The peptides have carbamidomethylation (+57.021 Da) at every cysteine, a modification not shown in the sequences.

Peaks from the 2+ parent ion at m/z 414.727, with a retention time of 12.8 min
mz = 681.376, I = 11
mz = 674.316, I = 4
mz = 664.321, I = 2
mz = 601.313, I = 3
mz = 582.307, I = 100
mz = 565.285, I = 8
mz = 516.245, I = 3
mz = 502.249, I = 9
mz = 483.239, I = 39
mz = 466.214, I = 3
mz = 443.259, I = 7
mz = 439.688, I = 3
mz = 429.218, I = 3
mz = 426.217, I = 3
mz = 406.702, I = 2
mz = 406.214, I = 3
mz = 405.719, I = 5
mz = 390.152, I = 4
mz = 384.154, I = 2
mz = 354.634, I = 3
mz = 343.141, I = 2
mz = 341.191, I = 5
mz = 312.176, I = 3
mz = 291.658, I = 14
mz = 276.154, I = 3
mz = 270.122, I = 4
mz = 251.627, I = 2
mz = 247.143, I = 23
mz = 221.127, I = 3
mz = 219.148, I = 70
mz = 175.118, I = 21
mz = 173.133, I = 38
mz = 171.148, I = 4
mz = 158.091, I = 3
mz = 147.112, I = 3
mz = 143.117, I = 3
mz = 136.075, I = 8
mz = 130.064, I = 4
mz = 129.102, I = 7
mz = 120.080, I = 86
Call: FVVGNHR (secure)
Mods: none
Formula: C37H57N13O9
Explained intensity: 76%
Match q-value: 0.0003
From protein: DNA replication licensing factor MCM2 (mcm-2, Q9XXI9)
Species: Caenorhabditis elegans
Identified fragments: y5 582.31, F immonium 120.08, a2 219.15, y4 483.24, b2 247.14, y1 175.12, y5++ 291.66, y6 681.38, y5-NH3 565.29, y6++ 341.19, prec-H2O++ 405.72, y3 426.22, y4-NH3 466.21, prec-NH3++ 406.21, y1-NH3 158.09, y2 312.18

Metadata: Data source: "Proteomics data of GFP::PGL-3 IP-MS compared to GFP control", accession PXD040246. The sample under study is from Caenorhabditis elegans. Sample details: material: embryos; treatment: heat stress (26 °C); extract: GFP-Trap immunoprecipitation. Digested with trypsin. How were the spectra acquired? On Orbitrap Exploris 480, using HCD.